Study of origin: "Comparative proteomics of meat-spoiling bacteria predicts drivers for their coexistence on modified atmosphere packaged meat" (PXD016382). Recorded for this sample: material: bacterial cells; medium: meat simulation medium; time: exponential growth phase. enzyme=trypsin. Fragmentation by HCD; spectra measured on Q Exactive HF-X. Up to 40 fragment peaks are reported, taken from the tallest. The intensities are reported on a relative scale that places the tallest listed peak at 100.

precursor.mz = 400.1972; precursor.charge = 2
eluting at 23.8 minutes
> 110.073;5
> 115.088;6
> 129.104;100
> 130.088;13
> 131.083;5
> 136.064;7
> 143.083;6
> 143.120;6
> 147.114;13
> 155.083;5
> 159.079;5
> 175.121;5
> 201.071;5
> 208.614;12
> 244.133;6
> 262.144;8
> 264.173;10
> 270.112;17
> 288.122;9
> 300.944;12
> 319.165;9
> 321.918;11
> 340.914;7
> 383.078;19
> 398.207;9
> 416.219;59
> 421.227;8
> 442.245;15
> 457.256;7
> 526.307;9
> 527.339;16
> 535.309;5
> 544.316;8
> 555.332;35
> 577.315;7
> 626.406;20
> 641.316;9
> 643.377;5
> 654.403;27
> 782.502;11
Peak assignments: 175.121 -> y1 +R; 421.227 -> y3 +VM(ox); 641.316 -> y5 +GY; 159.079 -> b2 +GT; 131.083 -> a2
Call: GTGYVM(ox)R
Match confidence: very likely
Modified residues: oxidation on M6
Matched intensity: 6%
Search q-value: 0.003
Observed mass: 798.380 Da